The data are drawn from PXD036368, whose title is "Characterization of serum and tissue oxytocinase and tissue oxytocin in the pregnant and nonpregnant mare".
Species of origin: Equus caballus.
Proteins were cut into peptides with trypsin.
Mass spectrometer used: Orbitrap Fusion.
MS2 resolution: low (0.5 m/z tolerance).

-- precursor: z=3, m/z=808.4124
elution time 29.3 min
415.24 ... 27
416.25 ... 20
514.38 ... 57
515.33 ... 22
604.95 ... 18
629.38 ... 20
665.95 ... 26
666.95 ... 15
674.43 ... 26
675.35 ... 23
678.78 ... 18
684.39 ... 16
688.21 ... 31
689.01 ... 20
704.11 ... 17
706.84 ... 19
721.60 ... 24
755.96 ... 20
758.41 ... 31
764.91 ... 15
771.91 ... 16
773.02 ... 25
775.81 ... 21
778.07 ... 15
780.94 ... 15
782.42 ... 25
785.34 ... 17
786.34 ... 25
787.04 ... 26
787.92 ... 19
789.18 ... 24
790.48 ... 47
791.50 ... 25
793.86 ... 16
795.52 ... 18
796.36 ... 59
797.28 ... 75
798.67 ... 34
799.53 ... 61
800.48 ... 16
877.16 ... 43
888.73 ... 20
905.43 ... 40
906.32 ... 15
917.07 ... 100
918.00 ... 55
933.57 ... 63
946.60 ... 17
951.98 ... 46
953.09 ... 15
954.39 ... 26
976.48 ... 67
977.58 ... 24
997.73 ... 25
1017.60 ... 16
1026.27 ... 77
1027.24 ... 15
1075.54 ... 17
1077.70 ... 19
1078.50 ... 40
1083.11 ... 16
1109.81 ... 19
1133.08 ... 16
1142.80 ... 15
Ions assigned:
y_4	514.38
y_4 M+1	515.33
y_5	629.38
y_12^2	674.43
y_6	758.41
b_8-H2O	782.42
y_15^2	877.16
y_7	905.43
y_7 M+1	906.32
y_16^2	933.57
y_8	976.48
y_8 M+1	977.58
y_17^2	997.73
y_18^2	1026.27
y_9	1075.54
y_20^2	1133.08
Peptide matches:
  GTTLGKIEFEGQSVAFEDPNKR (confidence 0.99)
PTMs: none
Elemental formula: C106H167N29O36
Monoisotopic mass: 2422.2129 Da
Matched intensity: 31%
Bonds covered: 12 of 21
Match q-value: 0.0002
Source protein: Carbamoyl-phosphate synthase [ammonia], mitochondrial (CPS1, A0A5F5PLR6)
Order taken from the database: G1-T2, T3-L4, E8-E10, G11-S13, P19-R22